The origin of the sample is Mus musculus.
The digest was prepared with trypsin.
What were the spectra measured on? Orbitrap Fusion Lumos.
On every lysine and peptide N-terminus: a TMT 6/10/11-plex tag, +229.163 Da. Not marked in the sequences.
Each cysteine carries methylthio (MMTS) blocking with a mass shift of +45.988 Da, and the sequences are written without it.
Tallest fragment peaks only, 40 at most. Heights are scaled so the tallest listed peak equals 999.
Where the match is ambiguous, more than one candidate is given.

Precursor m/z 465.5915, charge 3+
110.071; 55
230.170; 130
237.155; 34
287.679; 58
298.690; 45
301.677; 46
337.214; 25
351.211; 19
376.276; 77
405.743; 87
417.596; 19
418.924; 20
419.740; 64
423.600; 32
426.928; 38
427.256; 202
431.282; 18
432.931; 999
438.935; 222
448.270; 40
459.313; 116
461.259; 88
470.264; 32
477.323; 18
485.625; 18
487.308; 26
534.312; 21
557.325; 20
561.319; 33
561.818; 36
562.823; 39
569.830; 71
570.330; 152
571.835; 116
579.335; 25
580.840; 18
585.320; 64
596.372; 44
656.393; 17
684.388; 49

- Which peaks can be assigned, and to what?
  376.276 = y1+ +K, 237.155 = b2++ +SR, 301.677 = b3++ +E, 351.211 = b4++ +V, 419.740 = b5++ +H, 459.313 = y2-H3PO4+, 596.372 = y3-H3PO4+, 298.690 = y3-H3PO4++, 585.320 = b3-NH3+, 684.388 = b4-NH3+, 461.259 = b6-H3PO4++, 432.931 = prec-H3PO4+++, 110.071 = imm(H), 230.170 = tag ion

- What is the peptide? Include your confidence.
  SREVHT[+79.9663]K, secure

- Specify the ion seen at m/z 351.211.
  The peak at m/z 351.211 belongs to b4++, i.e. the first 4 residues (SREV), charge 2+.

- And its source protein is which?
  Myosin-2 (Myh2, G3UW82), residues 1931 to 1937 (other genes whose proteins hold it: 4).

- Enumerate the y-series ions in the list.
  y1.